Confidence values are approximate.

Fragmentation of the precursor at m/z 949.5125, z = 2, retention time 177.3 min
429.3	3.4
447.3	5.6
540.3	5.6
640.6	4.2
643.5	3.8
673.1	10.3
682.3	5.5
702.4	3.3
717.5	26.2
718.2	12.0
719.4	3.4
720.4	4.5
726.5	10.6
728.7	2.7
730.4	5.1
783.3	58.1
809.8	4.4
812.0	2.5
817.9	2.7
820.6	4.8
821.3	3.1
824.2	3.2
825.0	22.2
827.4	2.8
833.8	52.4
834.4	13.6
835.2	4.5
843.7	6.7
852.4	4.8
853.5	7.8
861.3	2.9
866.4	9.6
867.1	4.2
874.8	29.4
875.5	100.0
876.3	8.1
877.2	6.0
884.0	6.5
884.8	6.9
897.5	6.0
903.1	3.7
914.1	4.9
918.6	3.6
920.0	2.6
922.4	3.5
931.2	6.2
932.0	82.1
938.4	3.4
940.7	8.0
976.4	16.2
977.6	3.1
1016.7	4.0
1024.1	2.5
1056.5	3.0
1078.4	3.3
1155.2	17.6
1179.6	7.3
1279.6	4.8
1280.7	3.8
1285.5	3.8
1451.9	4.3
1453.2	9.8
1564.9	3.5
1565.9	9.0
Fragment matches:
  940.7 precursor-H2O++
  843.7 b5
  447.3 y4
  730.4 b4
  1279.6 b9
  720.4 y7
  1451.9 b11
  1280.7 b9 13C
  1564.9 b12
Leading candidate: [TMT6plex]-VQC[Carbamidomethyl]LLGDYTTALTTL
ID confidence: fairly confident
Mods: a TMT 6/10/11-plex tag on the N-terminus and carbamidomethylation on C3
Mass error: +1.8 ppm
Explained intensity: 7%
Cleavages seen: 6 of 14
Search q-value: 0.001
Species: Paratrimastix pyriformis
Termini: one end was not made by the enzyme
Order taken from the database: V1-L4, G6-Y8, T10-A11, T13-L15

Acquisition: The biological source of the sample is Paratrimastix pyriformis. Conditions of this sample: material: cells; tmt channels: differential centrifugation subcellular fractions (LOPIT). Enzymatic digestion was performed using trypsin. Mass spectrometer: Orbitrap Fusion. Fragmentation method: CID. MS2 resolution: low (0.5 m/z tolerance).